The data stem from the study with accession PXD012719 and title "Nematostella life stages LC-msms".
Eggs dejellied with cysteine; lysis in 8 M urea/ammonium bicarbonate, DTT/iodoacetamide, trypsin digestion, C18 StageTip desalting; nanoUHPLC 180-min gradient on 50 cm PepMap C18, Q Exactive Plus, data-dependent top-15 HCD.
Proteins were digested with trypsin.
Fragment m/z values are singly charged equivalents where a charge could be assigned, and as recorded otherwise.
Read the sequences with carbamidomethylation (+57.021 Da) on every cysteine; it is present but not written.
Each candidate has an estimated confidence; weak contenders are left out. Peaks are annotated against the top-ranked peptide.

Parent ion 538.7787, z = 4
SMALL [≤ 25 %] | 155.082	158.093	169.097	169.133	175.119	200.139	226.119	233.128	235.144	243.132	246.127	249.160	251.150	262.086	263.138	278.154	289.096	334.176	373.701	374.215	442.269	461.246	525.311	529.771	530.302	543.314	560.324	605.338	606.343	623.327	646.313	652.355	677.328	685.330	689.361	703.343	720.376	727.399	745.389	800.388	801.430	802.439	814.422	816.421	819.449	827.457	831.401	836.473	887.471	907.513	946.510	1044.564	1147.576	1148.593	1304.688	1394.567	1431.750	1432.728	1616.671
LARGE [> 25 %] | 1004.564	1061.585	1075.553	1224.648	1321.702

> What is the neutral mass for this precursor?
The neutral mass is 2151.086 Da, from (m/z − 1.00728) × 4.

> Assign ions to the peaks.
175.119: y(1) +R | 836.473: y(7) | 907.513: y(8) +A | 1004.564: y(9) +P | 1061.585: y(10) +G | 1224.648: y(11) +Y | 1321.702: y(12) +P | 200.139: b(2) +AK | 442.269: b(4) +LE | 543.314: b(5) +T | 703.343: b(6) +C | 831.401: b(7) +Q | 158.093: y(1)-17 | 623.327: y(5)-17 | 819.449: y(7)-17 | 1044.564: y(10)-17 | 652.355: y(12)-18^2 | 1431.750: y(13)-18 | 1432.728: y(13)-17 | 685.330: b(6)-18 | 155.082: internal-GP | 169.097: internal-PA | 226.119: internal-QP | 243.132: internal-LE | 262.086: internal-TC | 289.096: internal-CQ

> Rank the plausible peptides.
AKLETCQPYGPAPVPRPDR
Match confidence: very high, 99%
Lower-ranked matches: none in contention

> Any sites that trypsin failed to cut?
1, after K2.